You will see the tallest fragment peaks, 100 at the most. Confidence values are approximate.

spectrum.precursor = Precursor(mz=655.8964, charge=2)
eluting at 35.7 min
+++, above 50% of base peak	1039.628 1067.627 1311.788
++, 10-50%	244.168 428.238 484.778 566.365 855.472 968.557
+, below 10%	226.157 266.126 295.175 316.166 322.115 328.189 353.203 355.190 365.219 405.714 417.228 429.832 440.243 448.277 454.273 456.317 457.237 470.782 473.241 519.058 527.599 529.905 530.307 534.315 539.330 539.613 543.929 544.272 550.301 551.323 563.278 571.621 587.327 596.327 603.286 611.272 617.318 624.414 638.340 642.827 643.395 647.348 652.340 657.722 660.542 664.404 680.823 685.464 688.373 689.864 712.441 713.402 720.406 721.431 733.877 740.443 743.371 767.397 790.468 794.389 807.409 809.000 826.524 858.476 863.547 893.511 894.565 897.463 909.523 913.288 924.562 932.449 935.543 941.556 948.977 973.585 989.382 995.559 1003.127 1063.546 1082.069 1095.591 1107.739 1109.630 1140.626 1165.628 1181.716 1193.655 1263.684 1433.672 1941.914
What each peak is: y2 +PK = 244.168, y4 +LV = 456.317, y8 = 894.565, b3 +PYR = 417.228, b4 +I = 530.307, b6 +PL = 740.443, b7 +D = 855.472, b7 2+ = 428.238, b8 +L = 968.557, b8 2+ = 484.778, b9 +V = 1067.627, b9 2+ = 534.315, y2-H2O = 226.157, a9 = 1039.628, DLV internal = 328.189
Assignment: PYRIPLDLVPK
Confidence: 0.98
Alternative assignments: none in contention
Elemental formula: C63H103N15O15 | Precursor mass error: +1.9 ppm | Backbone bonds with an ion: 6 of 10 | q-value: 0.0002 | Protein: Complement C5 (C5, P01031) | Protein's organism: Homo sapiens | Residues whose order the peaks leave open: P1-R3, P5-L6, P10-K11

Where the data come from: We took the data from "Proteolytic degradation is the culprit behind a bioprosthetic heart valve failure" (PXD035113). The sample was sourced from Homo sapiens. Digestion: trypsin. The peptides were measured on maXis.